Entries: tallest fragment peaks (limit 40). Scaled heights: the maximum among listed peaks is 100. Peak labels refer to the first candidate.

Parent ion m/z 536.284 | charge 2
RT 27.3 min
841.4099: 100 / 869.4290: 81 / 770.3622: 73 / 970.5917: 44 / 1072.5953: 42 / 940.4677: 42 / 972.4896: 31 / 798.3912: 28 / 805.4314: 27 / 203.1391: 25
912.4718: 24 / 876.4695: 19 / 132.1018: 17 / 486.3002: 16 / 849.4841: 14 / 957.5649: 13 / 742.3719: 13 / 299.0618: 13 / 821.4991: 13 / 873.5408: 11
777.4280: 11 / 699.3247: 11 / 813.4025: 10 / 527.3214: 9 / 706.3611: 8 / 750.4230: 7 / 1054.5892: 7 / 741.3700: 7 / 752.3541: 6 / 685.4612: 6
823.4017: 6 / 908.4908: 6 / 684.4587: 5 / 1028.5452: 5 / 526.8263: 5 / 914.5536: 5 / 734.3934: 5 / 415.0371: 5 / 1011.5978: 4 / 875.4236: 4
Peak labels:
y1 +L: 132.1018
y2 +A: 203.1391
y10: 972.4896
b7: 741.3700
b8 +G: 798.3912
b9 +A: 869.4290
b10 +A: 940.4677
y10-CH4SO: 908.4908
b8-CH4SO: 734.3934
b9-CH4SO: 805.4314
b10-CH4SO: 876.4695
a10: 912.4718
Best candidate: VPRM[Oxidation]GPSGAAL (99%)
Modified residues: oxidation on M4; Matched intensity: 40%; Source protein: Serine/threonine-protein kinase 11-interacting protein (STK11IP, Q8N1F8)

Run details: The specimen is from Homo sapiens. The sample: strain: C1R.B*07:02; material: B-lymphoblastoid cells; genotype: transfected with HLA-B*07:02; treatment: uninfected; extract: HLA class I peptides immunopurified with W6/32 antibody; fraction: pool 4. Protease digestion: not performed. Which instrument? Q Exactive.